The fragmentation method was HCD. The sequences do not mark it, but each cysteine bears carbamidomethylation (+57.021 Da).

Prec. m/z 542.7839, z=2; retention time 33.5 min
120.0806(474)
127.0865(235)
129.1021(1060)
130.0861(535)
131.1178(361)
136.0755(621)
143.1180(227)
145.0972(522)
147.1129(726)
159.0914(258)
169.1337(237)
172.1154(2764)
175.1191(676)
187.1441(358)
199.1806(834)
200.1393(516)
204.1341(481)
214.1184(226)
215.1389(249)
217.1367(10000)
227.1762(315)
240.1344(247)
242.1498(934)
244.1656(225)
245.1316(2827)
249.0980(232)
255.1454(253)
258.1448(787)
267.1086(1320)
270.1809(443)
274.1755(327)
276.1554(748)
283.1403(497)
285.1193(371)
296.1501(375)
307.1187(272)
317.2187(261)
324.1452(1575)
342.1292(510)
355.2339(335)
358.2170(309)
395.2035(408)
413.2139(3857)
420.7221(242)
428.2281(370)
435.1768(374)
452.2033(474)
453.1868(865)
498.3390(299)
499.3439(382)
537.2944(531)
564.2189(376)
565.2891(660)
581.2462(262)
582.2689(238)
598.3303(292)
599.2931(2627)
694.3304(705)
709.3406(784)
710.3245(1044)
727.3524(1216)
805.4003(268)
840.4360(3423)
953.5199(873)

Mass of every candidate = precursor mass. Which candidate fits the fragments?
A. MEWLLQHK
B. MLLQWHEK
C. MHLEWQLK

B, which is MLLQWHEK.

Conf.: 99%
Fragment matches: 129.1021 (y1-H2O); 130.0861 (y1-NH3); 147.1129 (y1); 159.0914 (Imm-W); 199.1806 (internal-LL-CO); 217.1367 (a2); 227.1762 (internal-LL); 242.1498 (internal-LQ); 245.1316 (b2); 249.0980 (internal-HE-H2O); 258.1448 (y2-H2O); 267.1086 (internal-HE); 276.1554 (y2); 296.1501 (internal-WH-CO); 324.1452 (internal-WH); 355.2339 (internal-LLQ); 358.2170 (b3); 395.2035 (y3-H2O); 413.2139 (y3); 420.7221 (y6 2+); 428.2281 (internal-LQW); 435.1768 (internal-WHE-H2O); 452.2033 (internal-QWH); 453.1868 (internal-WHE); 565.2891 (internal-LQWH); 581.2462 (internal-QWHE); 582.2689 (y4-NH3); 599.2931 (y4); 709.3406 (y5-H2O); 710.3245 (y5-NH3); 727.3524 (y5); 840.4360 (y6); 953.5199 (y7)